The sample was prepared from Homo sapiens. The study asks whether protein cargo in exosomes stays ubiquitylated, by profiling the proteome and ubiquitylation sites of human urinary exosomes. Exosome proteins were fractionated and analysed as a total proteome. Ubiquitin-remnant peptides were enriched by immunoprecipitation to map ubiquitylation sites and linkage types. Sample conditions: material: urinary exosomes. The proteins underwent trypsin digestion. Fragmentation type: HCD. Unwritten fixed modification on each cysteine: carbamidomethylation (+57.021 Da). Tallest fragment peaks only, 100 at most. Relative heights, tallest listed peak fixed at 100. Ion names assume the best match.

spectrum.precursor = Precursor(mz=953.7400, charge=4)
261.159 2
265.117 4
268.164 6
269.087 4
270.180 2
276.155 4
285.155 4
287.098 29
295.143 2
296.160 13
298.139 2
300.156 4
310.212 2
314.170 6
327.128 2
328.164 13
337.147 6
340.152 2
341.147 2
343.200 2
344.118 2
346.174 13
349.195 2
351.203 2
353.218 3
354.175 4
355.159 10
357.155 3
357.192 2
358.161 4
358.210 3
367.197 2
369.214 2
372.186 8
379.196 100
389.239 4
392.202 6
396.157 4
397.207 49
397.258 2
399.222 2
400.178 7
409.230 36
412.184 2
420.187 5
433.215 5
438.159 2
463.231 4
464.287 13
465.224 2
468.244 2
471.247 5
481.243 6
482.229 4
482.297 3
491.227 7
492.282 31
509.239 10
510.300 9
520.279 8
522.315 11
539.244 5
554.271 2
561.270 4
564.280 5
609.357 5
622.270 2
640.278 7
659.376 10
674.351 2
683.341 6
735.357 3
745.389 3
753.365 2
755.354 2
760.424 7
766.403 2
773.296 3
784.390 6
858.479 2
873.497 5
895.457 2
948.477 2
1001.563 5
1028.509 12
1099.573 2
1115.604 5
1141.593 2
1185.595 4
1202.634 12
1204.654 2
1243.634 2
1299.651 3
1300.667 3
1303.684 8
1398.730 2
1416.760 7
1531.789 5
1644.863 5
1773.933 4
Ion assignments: b3-H2O = 269.087; internal GLV = 270.180; internal NGL = 285.155; b3 = 287.098; internal LAE-H2O = 296.160; internal GIE = 300.156; internal LAE = 314.170; internal ELD-H2O = 340.152; internal QLT = 343.200; internal LWG = 357.192; internal ELD = 358.161; a4 = 372.186; y3-NH3 = 392.202; internal VGIE = 399.222; b4 = 400.178; y3 = 409.230; internal LELD = 471.247; b5-H2O = 481.243; b5-NH3 = 482.229; y8-H2O^2+ = 492.282; y4 = 522.315; b6-NH3 = 539.244; y5 = 659.376; y6 = 760.424; y13^2+ = 766.403; y7 = 873.497; y8 = 1001.563; y9 = 1115.604; y10-NH3 = 1185.595; y10 = 1202.634; y11 = 1303.684; y12 = 1416.760; y13 = 1531.789; y14 = 1644.863; y15 = 1773.933
Proposed peptide: DNGLVGIEEQ(deam)SLWGLAELLELDLTSNQLTHLPHR, probability 60% / DNGLVGIEEQSLWGLAELLELDLTSNQLTHLPHR as its M+1 isotope, probability 25%
The extra dalton could be deamidation or an isotope peak.
From protein: Insulin-like growth factor-binding protein complex acid labile subunit (IGFALS, P35858)